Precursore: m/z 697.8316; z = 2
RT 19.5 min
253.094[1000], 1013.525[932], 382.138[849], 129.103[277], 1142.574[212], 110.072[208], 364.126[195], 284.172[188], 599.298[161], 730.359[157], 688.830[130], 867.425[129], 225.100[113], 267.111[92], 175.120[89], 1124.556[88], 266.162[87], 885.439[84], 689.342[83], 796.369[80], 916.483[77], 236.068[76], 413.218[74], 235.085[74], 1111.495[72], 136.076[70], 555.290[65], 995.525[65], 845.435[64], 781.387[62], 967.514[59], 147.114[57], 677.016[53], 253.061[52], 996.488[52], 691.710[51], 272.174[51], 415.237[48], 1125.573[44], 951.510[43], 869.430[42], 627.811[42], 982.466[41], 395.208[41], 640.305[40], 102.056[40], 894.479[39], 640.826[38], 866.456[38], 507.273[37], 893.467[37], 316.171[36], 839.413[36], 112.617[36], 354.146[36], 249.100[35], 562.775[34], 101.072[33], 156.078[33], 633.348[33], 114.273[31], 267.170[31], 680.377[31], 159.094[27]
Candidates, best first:
1. DHEPAFVWEHK | 99%
Mods: none | Chemical formula: C65H87N17O18 | Precursor mass error: +5.1 ppm | Explained intensity: 77% | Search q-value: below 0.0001 | Taxon: Acididesulfobacillus acetoxydans | Neutral mass: 1393.649 Da | Order not shown by the fragments: D1-H2, F6-V7
Peaks accounted for: 102.056 Imm-E, 110.072 Imm-H, 129.103 y1-H2O, 147.114 y1, 159.094 Imm-W, 225.100 a2, 235.085 b2-H2O, 249.100 int(HE-H2O), 253.094 b2, 266.162 y2-H2O, 267.111 int(HE), 284.172 y2, 354.146 a3, 364.126 b3-H2O, 382.138 b3, 395.208 y3-H2O, 413.218 y3, 415.237 int(PAFV), 507.273 y8^2, 562.775 y9-H2O^2, 599.298 y4, 688.830 prec-H2O^2, 730.359 int(PAFVWE), 796.369 b7, 845.435 y6, 916.483 y7, 995.525 y8-H2O, 996.488 y8-NH3, 1013.525 y8, 1111.495 b9, 1124.556 y9-H2O, 1142.574 y9

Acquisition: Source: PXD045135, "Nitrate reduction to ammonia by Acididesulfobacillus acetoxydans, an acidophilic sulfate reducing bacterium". Origin (species): Acididesulfobacillus acetoxydans. Experimental condition: strain: DSM 29876; material: cells; medium: anoxic basal medium with glycerol and yeast extract; time: mid-exponential phase; treatment: nitrate as electron acceptor (20 mM nitrate). Protease: trypsin. MS/MS on Orbitrap Exploris 480, fragmentation by HCD.